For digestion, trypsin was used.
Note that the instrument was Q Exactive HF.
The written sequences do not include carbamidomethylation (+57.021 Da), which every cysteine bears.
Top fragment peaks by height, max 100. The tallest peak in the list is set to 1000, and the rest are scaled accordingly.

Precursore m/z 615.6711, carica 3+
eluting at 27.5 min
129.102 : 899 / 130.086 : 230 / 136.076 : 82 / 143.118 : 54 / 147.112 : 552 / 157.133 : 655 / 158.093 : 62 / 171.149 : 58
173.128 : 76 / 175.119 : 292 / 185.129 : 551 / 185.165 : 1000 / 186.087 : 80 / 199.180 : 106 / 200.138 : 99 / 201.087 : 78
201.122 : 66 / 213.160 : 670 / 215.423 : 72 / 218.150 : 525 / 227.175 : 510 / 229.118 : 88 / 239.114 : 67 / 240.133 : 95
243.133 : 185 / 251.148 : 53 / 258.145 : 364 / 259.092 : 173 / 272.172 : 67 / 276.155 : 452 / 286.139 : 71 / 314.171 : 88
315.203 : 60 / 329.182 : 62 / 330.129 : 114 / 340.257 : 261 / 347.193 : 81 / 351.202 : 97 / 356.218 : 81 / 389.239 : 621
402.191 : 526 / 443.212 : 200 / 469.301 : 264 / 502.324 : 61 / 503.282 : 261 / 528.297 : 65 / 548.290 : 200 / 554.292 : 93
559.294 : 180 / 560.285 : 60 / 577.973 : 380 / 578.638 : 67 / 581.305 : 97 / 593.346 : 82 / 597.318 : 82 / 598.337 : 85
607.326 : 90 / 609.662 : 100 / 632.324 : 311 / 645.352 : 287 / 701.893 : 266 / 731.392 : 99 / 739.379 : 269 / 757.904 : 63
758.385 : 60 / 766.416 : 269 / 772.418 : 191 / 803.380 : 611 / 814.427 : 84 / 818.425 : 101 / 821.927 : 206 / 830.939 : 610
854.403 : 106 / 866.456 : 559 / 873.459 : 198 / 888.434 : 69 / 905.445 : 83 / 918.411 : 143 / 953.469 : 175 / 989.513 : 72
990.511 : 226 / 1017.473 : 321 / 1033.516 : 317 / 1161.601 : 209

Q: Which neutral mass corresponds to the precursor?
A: It comes to 1843.991 Da, via (m/z − 1.00728) × 3.

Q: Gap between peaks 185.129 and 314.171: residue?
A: Gap of 129.042 observed, consistent with residue mass 129.043 for glutamate (E).

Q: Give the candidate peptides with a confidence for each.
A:
1. LAEEIKKGASSVEGVEAK	near certain, 99%

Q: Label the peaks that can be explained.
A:
129.102: y(1)-H2O
157.133: a(2)
830.939: y(16)²⁺
866.456: y(17)²⁺
147.112: y(1)
185.129: b(2)
218.150: y(2)
577.973: y(17)³⁺
1033.516: y(11)
632.324: y(6)
645.352: y(13)²⁺
766.416: y(15)²⁺
701.893: y(14)²⁺
503.282: y(5)
130.086: y(1)-NH3
1161.601: y(12)
821.927: y(16)-H2O²⁺
443.212: b(4)
330.129: internal-AEE
818.425: y(8)
609.662: prec-H2O³⁺
200.138: y(2)-H2O
731.392: y(7)
581.305: y(12)²⁺
554.292: y(16)³⁺
314.171: b(3)
598.337: b(12)-H2O²⁺
814.427: b(16)²⁺
905.445: y(9)
347.193: y(3)
286.139: internal-VEG
888.434: y(9)-NH3
201.122: y(2)-NH3
757.904: y(15)-NH3²⁺
329.182: y(3)-H2O